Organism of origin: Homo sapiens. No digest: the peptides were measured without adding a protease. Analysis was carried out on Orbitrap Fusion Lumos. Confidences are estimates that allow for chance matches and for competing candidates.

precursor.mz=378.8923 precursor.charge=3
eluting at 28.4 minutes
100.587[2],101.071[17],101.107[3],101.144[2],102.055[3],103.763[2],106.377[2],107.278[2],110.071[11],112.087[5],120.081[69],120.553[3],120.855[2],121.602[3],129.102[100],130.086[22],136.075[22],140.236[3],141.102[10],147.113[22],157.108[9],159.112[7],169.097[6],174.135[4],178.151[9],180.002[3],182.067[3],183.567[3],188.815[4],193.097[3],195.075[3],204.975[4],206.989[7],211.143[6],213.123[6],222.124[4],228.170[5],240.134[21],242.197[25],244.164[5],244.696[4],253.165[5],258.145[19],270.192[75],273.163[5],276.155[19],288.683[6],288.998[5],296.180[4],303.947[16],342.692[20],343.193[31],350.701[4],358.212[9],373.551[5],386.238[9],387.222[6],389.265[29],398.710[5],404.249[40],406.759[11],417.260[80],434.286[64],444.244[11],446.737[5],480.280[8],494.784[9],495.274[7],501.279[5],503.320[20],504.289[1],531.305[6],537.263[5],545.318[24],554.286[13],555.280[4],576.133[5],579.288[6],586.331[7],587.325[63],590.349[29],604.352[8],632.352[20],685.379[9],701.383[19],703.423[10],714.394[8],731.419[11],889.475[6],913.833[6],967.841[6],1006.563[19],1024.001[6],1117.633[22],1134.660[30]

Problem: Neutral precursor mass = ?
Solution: 1133.655 Da, the result of (m/z minus 1.00728) times 3.

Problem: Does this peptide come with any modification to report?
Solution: No modifications to list.

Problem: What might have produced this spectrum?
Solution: RLFQSVKEK
Confidence in the match: 99%

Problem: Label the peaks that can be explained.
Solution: 101.071 -> Imm-Q; 101.107 -> Imm-K; 102.055 -> Imm-E; 112.087 -> Imm-R-NH3; 120.081 -> Imm-F; 129.102 -> y1-H2O; 130.086 -> y1-NH3; 147.113 -> y1; 228.170 -> int VK; 242.197 -> a2; 253.165 -> b2-NH3; 258.145 -> y2-H2O; 270.192 -> b2; 273.163 -> b4++; 276.155 -> y2; 350.701 -> y6-H2O++; 386.238 -> y3-H2O; 387.222 -> y3-NH3; 389.265 -> a3; 404.249 -> y3; 417.260 -> b3; 444.244 -> int SVKE; 494.784 -> b8++; 503.320 -> y4; 545.318 -> b4; 590.349 -> y5; 604.352 -> a5; 632.352 -> b5; 701.383 -> y6-NH3; 703.423 -> a6; 714.394 -> b6-NH3; 731.419 -> b6; 1134.660 -> precursor